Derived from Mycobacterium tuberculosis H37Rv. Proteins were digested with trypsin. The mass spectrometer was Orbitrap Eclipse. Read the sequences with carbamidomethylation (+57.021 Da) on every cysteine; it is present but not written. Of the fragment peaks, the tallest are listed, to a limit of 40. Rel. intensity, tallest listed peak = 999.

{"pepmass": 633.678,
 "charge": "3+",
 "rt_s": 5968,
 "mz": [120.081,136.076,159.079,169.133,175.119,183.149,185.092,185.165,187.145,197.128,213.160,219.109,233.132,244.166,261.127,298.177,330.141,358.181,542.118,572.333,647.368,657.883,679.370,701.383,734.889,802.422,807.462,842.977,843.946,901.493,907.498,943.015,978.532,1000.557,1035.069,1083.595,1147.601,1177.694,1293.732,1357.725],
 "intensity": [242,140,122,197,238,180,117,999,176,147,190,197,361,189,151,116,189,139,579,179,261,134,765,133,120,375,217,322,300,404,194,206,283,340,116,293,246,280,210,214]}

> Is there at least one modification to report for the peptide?
Yes. To be listed: oxidation on M9.

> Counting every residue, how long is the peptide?
Peptide length = 17 residues.

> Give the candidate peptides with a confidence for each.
{"VISGGQPIM[Oxidation]VVTEHFLR": "99%"}

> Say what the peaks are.
- 185.165: a2
- 679.370: y11++
- 901.493: y7
- 802.422: y6
- 233.132: int. IM[Oxidation]-CO
- 1000.557: y8
- 843.946: y15++
- 1083.595: y9-CH4SO
- 647.368: y11-CH4SO++
- 1147.601: y9
- 120.081: immonium F
- 175.119: y1
- 1357.725: y11
- 1293.732: y11-CH4SO
- 213.160: b2
- 330.141: int. SGGQ
- 572.333: y4
- 261.127: int. IM[Oxidation]
- 358.181: int. PIM[Oxidation]
- 701.383: y5
- 734.889: y12-NH3++